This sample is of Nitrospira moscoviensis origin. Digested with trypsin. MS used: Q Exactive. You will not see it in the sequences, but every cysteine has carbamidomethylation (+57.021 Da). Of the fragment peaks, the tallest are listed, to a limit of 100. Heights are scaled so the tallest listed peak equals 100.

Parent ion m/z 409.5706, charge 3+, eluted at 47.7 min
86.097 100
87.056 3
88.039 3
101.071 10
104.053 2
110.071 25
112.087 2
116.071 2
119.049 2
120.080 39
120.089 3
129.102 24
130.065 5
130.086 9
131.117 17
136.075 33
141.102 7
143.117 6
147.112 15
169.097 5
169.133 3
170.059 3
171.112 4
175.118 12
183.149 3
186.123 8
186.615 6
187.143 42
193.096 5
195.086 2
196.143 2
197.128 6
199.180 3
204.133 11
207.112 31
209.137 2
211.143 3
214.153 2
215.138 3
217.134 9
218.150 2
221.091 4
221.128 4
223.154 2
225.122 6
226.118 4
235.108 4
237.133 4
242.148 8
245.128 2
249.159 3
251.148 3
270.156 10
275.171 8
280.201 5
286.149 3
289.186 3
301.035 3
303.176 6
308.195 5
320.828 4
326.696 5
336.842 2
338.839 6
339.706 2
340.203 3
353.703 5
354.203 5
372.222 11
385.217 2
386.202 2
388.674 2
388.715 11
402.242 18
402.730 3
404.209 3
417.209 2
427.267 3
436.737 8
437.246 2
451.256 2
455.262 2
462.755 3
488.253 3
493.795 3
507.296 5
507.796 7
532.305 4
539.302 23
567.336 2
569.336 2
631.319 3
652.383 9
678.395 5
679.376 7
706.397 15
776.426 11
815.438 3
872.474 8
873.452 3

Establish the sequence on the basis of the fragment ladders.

The precursor at m/z 409.5706 with charge 3+ has a neutral mass of 1225.690 Da.

y series, read from the C-terminus, starting from water plus a proton (19.018):
y1 175.118: +156.100 = R
y2 303.176: +128.058 = Q
y3 402.242: +99.066 = V
y4 539.302: +137.060 = H
y5 652.383: +113.081 = L/I
y6 815.438: +163.055 = Y
y7 872.474: +57.036 = G
Last y -> MH+ (whole peptide): 354.22 = an unassigned stretch

Reading, N- to C-terminus: [gap 354.22]GYLHVQR (unresolved stretches are given as masses). Mass does not tell L from I, so L stands for either.

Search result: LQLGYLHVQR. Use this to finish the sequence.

LQL weighs 354.227, for the gap of 354.22.
Total: 1225.693 Da calculated, 1225.690 Da from the precursor.

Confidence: 0.99
Peak annotations:
mz,ion
86.097,imm L/I
101.071,imm Q
110.071,imm H
112.087,imm R-NH3
136.075,imm Y
175.118,y1+
214.153,a2+
225.122,b2-NH3+
242.148,b2+
270.156,y4++
286.149,y2-NH3+
303.176,y2+
326.696,y5++
385.217,y3-NH3+
402.242,y3+
436.737,y7++
539.302,y4+
652.383,y5+
815.438,y6+
872.474,y7+
Likely also present: LRDIAHPPLFVPAGK [z=4] - y1+ 147.112, y2+ 204.133, y3+ 275.171, y4+ 372.222, b5+ 569.336, b6+ 706.397